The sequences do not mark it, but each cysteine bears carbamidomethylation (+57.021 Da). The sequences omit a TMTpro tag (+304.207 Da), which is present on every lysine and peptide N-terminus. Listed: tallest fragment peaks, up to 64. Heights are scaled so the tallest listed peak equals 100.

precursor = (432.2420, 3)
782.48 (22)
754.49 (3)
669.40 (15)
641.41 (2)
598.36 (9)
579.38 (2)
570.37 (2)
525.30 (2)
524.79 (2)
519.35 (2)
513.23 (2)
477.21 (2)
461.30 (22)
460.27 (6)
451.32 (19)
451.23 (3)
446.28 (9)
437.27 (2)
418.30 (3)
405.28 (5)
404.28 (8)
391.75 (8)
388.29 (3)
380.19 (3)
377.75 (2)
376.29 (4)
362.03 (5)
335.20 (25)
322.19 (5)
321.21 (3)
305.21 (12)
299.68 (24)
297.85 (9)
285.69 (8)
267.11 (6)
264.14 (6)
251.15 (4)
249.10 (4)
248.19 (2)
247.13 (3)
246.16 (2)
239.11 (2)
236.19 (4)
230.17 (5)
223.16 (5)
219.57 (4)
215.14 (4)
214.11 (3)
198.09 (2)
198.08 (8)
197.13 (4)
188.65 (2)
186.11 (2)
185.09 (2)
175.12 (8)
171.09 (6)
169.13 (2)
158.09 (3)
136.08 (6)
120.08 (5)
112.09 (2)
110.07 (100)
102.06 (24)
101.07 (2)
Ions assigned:
- y2, 247.13
- y4, 513.23
- b1, 404.28
- b2, 461.30
- b3, 598.36
- b3^2, 299.68
- b4, 669.40
- b4^2, 335.20
- b5, 782.48
- b5^2, 391.75
- b6^2, 460.27
- b7^2, 524.79
- a1, 376.29
- a3, 570.37
- a4, 641.41
- internal LH-CO, 223.16
- internal HE-CO, 239.11
- internal HE-H2O, 249.10
- internal LH, 251.15
- internal HE, 267.11
- internal HAL, 322.19
- internal LHE, 380.19
- internal ALHE, 451.23
- Imm-E, 102.06
- Imm-H, 110.07
- tag ion, 305.21
- b7^2 M+1, 525.30
First choice: VGHALHELD [confident]
Mods: only the fixed ones | Precursor error: +3.1 ppm | Intensity explained: 67% | Bonds covered: 7 of 8 | Observed mass: 1293.704 Da | Cleavage: one end was not made by the enzyme | Order not shown by the fragments: L8-D9

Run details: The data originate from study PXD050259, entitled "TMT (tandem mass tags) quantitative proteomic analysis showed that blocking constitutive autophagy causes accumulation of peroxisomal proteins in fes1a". Sample: Arabidopsis thaliana. The sample: material: seedlings; medium: MS solid medium. Digestion protease: trypsin. Mass spectrometer: Q Exactive HF. Fragmentation method: HCD.